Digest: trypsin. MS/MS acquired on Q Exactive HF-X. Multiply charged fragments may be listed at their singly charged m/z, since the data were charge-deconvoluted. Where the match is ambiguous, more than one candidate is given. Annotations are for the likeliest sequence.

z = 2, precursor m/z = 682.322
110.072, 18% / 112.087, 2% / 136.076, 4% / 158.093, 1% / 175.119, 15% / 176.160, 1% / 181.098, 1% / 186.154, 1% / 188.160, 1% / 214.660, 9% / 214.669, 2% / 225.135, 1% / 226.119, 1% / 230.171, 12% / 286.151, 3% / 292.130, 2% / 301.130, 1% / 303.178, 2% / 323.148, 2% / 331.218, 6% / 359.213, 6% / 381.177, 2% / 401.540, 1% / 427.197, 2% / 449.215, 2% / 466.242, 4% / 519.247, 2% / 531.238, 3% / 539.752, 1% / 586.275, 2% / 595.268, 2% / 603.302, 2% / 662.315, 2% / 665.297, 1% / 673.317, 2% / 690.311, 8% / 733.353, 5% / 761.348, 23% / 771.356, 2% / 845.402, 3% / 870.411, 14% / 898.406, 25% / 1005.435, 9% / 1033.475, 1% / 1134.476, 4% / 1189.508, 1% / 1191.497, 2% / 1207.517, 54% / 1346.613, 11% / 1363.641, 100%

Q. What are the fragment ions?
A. 175.119 y1+; 303.178 y2+; 466.242 y3+; 603.302 y4+; 845.402 y7+; 1005.435 y8+; 359.213 b1+; 519.247 b2+; 690.311 b4+; 761.348 b5+; 898.406 b6+; 531.238 b7++; 595.268 b8++; 158.093 y1-NH3+; 286.151 y2-NH3+; 449.215 y3-NH3+; 586.275 y4-NH3+; 771.356 y6-NH3+; 331.218 a1+; 662.315 a4+; 733.353 a5+; 870.411 a6+; 673.317 prec-H2O++; 1363.641 prec+; 323.148 NAH internal; 110.072 H immonium; 112.087 R-NH3 immonium; 136.076 Y immonium; 230.171 intact tag

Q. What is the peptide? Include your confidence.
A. (tmt)-EC(cam)GNAHYQR - confident

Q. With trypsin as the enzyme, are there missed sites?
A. None present.